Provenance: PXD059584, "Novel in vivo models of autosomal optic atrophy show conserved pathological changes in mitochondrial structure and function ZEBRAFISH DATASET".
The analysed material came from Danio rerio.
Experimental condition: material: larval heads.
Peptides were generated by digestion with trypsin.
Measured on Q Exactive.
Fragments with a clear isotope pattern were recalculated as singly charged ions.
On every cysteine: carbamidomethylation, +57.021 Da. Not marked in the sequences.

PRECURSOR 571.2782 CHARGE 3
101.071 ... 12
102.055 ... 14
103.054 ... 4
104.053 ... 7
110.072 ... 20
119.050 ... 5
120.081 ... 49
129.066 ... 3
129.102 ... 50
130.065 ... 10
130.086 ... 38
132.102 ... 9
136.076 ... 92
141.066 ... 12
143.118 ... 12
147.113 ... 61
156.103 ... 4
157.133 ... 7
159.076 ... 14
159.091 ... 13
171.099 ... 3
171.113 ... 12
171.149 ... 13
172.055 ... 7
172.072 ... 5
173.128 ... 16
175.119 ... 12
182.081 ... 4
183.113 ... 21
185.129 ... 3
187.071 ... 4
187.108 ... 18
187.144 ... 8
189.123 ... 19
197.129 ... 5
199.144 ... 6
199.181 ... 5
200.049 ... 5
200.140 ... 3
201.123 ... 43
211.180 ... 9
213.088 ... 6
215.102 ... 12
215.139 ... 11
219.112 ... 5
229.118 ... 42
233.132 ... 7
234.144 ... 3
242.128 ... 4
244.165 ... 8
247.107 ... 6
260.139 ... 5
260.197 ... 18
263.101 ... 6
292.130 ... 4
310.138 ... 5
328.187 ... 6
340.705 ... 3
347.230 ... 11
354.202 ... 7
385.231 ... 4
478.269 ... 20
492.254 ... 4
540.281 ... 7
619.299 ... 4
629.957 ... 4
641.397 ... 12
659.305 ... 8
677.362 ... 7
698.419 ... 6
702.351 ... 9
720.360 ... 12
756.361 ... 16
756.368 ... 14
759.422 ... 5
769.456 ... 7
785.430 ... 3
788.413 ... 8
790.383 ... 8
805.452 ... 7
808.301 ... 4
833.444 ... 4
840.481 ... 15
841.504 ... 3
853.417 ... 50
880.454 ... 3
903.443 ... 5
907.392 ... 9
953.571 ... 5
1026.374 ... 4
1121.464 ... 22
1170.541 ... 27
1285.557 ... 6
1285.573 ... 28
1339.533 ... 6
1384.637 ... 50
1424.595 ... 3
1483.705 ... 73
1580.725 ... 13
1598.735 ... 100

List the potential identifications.
1. IDVVDEERYDMSLK, 0.99

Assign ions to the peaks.
1598.735 [y13] | 136.076 [Imm-Y] | 1483.705 [y12] | 147.113 [y1] | 129.102 [y1-H2O] | 1384.637 [y11] | 201.123 [a2] | 229.118 [b2] | 130.086 [y1-NH3] | 1285.573 [y10] | 1170.541 [y9] | 478.269 [y4] | 187.108 [int. DV-CO] | 260.197 [y2] | 756.361 [y6] | 102.055 [Imm-E] | 1580.725 [y13-H2O] | 171.149 [int. VV-CO] | 215.102 [int. DV] | 347.230 [y3] | 104.053 [Imm-M] | 328.187 [b3] | 199.144 [int. VV]

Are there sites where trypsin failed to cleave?
1, after R8.

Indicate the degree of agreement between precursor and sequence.
The m/z calculates to 571.2784, so the error is -0.4 ppm.

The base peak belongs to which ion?
The peak at m/z 1598.735 belongs to y13, i.e. the last 13 residues (DVVDEERYDMSLK), charge 1+.